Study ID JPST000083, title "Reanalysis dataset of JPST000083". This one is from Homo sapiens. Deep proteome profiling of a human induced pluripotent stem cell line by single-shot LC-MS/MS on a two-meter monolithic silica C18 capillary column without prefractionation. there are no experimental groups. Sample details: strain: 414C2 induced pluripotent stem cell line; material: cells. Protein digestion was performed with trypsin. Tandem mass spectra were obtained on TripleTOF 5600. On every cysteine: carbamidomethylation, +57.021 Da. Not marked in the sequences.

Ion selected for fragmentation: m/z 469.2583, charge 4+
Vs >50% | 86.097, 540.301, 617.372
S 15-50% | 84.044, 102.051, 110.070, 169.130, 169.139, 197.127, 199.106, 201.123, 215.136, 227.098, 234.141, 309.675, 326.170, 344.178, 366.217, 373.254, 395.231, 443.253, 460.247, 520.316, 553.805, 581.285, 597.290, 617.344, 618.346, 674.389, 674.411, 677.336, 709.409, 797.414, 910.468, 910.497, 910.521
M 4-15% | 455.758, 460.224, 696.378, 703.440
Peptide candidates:
* LTEVPVEPVLTVHPESK (confidence 0.99)
Modifications: none | Explained intensity: 51% | Backbone bonds with an ion: 12 of 16 | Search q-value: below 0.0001 | Source protein: Pinin (PNN, Q9H307) | Order taken from the database: L1-T2, P8-V9, P14-E15, S16-K17
Explained peaks: [(84.044, "immonium E-H2O"), (86.097, "immonium L/I"), (110.070, "immonium H"), (197.127, "b2-H2O"), (201.123, "internal TV"), (215.136, "b2"), (234.141, "y2"), (326.170, "b3-H2O"), (344.178, "b3"), (443.253, "b4"), (455.758, "y8++"), (460.247, "y4"), (540.301, "b5"), (553.805, "y10++"), (597.290, "y5"), (618.346, "y11++"), (696.378, "y6"), (797.414, "y7"), (910.497, "y8")]